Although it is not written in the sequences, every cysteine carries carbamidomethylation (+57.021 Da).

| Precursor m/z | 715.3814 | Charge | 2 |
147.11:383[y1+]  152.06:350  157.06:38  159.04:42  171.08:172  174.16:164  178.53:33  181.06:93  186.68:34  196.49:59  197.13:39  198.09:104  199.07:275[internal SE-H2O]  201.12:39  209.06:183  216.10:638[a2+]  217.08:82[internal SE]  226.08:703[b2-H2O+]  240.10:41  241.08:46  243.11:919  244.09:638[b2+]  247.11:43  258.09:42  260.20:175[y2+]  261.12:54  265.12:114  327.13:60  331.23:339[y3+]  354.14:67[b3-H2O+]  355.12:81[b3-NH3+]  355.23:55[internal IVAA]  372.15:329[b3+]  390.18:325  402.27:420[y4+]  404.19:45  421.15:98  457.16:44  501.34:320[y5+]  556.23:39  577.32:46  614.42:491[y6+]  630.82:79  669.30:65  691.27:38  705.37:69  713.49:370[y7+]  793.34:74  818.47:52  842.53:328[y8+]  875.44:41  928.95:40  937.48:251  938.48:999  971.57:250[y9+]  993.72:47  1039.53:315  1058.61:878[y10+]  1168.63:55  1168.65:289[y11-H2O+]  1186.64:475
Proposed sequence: NEQSEEVIVAAIK (0.99)
Modifications: none; Monoisotopic mass: 1428.7460 Da; Precursor error: +1.6 ppm; Taxon: Caenorhabditis elegans

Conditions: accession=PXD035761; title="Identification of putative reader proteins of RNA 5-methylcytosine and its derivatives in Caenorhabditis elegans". The sample derives from Caenorhabditis elegans. Conditions of this sample: material: whole worm lysate, RNA bait pulldown; time: gravid adult; medium: NGM plates with E. coli HB101. Peptides were generated by digestion with trypsin. Measured on Q Exactive. Fragment peaks have been charge-reduced to 1+ wherever their charge could be determined.